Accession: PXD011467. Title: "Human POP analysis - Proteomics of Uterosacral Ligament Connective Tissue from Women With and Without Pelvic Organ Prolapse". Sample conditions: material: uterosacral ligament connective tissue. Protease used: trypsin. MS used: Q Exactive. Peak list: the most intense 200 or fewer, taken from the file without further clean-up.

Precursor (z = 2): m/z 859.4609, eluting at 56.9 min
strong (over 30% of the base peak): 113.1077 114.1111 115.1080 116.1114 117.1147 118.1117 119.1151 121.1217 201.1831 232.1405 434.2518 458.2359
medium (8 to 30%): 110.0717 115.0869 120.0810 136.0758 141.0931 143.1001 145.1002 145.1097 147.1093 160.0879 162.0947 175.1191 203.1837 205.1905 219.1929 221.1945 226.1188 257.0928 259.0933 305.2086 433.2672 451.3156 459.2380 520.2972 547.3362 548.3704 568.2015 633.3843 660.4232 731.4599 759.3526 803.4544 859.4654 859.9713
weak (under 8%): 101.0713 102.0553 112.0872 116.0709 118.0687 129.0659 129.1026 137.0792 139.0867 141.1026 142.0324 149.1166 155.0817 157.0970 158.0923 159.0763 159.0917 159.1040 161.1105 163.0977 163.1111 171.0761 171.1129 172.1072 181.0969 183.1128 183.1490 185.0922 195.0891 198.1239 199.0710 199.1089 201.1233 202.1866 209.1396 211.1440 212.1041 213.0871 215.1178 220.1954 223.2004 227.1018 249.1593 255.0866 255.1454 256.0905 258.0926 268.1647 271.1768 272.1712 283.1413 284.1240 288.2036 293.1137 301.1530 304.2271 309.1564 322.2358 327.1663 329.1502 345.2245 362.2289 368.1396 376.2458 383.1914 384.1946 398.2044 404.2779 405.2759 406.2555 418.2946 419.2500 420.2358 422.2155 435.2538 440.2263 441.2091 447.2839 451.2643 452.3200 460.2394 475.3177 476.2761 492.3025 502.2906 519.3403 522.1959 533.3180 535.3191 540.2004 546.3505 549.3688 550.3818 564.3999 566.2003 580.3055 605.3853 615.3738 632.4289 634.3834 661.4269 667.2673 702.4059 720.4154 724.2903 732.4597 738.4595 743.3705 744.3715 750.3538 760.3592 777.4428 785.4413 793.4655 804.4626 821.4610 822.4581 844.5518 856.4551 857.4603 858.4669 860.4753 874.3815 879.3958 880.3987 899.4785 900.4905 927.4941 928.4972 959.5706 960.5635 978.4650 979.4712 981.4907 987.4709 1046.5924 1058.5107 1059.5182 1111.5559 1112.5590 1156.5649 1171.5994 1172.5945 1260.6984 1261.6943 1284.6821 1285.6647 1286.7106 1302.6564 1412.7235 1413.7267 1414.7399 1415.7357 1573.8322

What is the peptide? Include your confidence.
1. [+304.2054]-ELLALDSVDPEGR [0.99]

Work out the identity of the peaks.
imm E: 102.0553
imm R-NH3: 112.0872
tag reporter: 113.1077
tag reporter: 114.1111
tag reporter: 115.1080
tag reporter: 116.1114
tag reporter: 117.1147
tag reporter: 118.1117
tag reporter: 119.1151
tag reporter: 121.1217
y1-NH3: 158.0923
y1: 175.1191
y2-NH3: 215.1178
y2: 232.1405
int. PEG: 284.1240
a1: 406.2555
b1: 434.2518
b1+i: 435.2538
y4-H2O: 440.2263
y4-NH3: 441.2091
y4: 458.2359
y4+i: 459.2380
y4+2i: 460.2394
a2: 519.3403
b2: 547.3362
a3: 632.4289
b3: 660.4232
b3+i: 661.4269
b4: 731.4599
b4+i: 732.4597
y7: 759.3526
y7+i: 760.3592
b5: 844.5518
p^2: 859.4654
p^2+i: 859.9713
p^2+2i: 860.4753
y8: 874.3815
b6: 959.5706
y9: 987.4709
b7: 1046.5924
y10: 1058.5107
y10+i: 1059.5182
y11: 1171.5994
y11+i: 1172.5945
b9: 1260.6984
b9+i: 1261.6943
y12: 1284.6821

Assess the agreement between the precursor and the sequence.
-7.5 ppm, based on a calculated m/z of 859.4673.